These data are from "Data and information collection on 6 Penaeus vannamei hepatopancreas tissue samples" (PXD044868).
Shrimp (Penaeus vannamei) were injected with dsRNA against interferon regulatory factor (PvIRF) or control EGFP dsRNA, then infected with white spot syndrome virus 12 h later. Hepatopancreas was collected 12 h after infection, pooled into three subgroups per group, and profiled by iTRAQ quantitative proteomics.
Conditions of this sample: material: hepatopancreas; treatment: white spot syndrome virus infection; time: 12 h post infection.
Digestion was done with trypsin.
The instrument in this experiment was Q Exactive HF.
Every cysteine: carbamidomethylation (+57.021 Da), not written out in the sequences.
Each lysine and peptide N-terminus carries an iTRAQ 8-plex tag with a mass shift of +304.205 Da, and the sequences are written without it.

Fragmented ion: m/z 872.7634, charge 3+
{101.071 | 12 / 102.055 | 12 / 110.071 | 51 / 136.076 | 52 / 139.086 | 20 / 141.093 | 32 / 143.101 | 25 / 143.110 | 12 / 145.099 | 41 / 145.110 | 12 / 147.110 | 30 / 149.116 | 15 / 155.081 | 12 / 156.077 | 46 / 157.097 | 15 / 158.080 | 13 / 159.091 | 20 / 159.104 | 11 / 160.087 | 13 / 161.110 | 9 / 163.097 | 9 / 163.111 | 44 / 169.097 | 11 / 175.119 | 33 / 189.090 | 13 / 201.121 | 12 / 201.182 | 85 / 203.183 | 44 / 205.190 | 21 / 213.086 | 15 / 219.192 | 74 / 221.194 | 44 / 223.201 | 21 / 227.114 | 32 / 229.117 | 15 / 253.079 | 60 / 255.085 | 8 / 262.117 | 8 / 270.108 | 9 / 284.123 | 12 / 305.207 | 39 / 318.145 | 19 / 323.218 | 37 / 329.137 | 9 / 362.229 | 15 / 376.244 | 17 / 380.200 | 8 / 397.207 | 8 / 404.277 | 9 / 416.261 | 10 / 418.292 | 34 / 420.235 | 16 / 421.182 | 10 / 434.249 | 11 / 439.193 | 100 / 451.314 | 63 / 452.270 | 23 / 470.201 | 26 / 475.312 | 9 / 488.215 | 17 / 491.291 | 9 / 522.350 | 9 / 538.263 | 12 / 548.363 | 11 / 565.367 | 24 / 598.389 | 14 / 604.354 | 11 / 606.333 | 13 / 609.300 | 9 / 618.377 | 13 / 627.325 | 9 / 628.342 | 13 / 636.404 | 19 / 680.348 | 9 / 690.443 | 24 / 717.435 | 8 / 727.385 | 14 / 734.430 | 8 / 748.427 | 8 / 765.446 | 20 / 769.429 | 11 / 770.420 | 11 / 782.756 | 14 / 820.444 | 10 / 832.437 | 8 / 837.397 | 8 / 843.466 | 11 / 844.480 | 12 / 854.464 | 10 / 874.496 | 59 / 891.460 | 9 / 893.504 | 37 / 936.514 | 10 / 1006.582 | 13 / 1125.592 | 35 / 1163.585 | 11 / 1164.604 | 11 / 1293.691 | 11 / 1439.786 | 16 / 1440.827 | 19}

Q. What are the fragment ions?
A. 101.071 is imm(Q), 102.055 is imm(E), 110.071 is imm(H), 156.077 is y(1), 227.114 is y(2), 421.182 is y(4)-H2O, 439.193 is y(4), 538.263 is y(5), 565.367 is b(2), 609.300 is y(6), 636.404 is b(3), 765.446 is b(4), 893.504 is b(5), 1006.582 is b(6), 1293.691 is b(9)

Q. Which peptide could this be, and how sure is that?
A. FIAEQLGTEVEDDGQAAVPDAH (confidence 99%)

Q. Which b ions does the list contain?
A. b2, b3, b4, b5, b6 and b9.

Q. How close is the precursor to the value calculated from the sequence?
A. The calculated m/z comes out at 872.7625, for an error of +1.0 ppm.

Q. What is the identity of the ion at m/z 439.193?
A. m/z 439.193 is assigned as y(4), that is, the last 4 residues (PDAH), charge 1+.